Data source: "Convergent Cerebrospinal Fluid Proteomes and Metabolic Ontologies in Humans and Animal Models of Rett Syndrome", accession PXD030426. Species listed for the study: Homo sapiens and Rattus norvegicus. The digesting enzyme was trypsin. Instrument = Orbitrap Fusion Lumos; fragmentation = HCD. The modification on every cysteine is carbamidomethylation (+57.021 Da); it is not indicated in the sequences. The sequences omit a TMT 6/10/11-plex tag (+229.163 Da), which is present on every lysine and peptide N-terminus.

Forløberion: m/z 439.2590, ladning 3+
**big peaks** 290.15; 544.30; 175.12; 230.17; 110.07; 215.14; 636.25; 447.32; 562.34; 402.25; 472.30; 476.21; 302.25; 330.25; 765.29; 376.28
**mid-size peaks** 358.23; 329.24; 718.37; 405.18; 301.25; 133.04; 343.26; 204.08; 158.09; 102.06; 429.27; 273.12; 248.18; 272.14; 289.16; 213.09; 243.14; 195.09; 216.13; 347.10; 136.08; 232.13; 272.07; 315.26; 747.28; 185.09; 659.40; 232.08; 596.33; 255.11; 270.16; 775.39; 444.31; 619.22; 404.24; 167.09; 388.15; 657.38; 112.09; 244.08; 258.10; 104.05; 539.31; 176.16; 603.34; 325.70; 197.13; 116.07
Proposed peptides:
1) QADLPDAK - 99%
Modified residues: only the fixed ones
Elemental formula: C52[13C]8H100N12[15N]2O18
Calculated mass: 1314.7549 Da
Share of listed intensity explained: 25%
Bond coverage: 7 of 7
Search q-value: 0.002
Species: Homo sapiens
Measured neutral mass: 1314.755 Da
Stretches of unproven order: none
Peak annotations:
| m/z | ion |
|---|---|
| 230.17 | cleaved tag |
| 358.23 | b1 |
| 376.28 | y1 |
| 429.27 | b2 |
| 447.32 | y2 |
| 544.30 | b3 |
| 562.34 | y3 |
| 657.38 | b4 |
| 659.40 | y4 |
Likely co-fragmented peptide: LEMDGHLNR, charge 3, m/z 438.57; its peaks: y1 175.12, y2 289.16, y3 402.25, b2 472.30, y4 539.31, y5 596.33, b3 603.34, b4 718.37, b5 775.39